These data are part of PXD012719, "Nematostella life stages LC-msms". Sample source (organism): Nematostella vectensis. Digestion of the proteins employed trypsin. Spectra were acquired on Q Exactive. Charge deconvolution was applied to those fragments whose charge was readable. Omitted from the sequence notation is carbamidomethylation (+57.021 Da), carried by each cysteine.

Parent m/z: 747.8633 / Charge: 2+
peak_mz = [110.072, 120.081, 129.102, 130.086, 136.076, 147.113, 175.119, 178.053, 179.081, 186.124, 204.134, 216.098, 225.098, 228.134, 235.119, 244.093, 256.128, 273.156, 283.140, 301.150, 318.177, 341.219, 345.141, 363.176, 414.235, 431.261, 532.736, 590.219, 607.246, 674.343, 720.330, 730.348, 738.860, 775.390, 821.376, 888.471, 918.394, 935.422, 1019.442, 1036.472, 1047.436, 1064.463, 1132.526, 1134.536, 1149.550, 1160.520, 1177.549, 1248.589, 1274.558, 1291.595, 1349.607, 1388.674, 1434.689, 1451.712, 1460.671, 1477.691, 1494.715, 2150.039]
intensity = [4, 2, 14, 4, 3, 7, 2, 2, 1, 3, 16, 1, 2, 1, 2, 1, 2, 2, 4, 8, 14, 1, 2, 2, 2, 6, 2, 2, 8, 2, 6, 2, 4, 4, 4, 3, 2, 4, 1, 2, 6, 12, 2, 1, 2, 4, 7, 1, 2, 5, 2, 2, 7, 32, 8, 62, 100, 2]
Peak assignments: 147.113 y(1) +K, 204.134 y(2) +G, 318.177 y(3) +N, 431.261 y(4) +L, 674.343 y(6) +NE, 775.390 y(7) +T, 888.471 y(8) +I, 363.176 b(2) +[Carbamyl]-YR, 607.246 b(4) +ED, 720.330 b(5) +I, 821.376 b(6) +T, 935.422 b(7) +N, 1064.463 b(8) +E, 532.736 b(8)++, 1177.549 b(9) +L, 1291.595 b(10) +N, 129.102 y(1)-H2O, 130.086 y(1)-NH3, 186.124 y(2)-H2O, 301.150 y(3)-NH3, 414.235 y(4)-NH3, 590.219 b(4)-NH3, 918.394 b(7)-NH3, 1047.436 b(8)-NH3, 1160.520 b(9)-NH3, 1274.558 b(10)-NH3, 179.081 a(1), 1036.472 a(8), 1149.550 a(9), 738.860 parent-H2O++, 1494.715 parent, 345.141 int(TNE), 136.076 imm Y
Candidate peptides:
* [Carbamyl]-YREDITNELNGK, probability 85%
* another sequence or form, probability 15%
Elemental formula: C62H99N19O24
Theoretical neutral mass: 1493.7110 Da
Mass error: +0.7 ppm
Intensity explained: 64%
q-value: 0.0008
Protein: 14-3-3 domain-containing protein (NEMVEDRAFT_v1g165473, A7S252)
Protein positions: 88-99
Protein's organism: Nematostella vectensis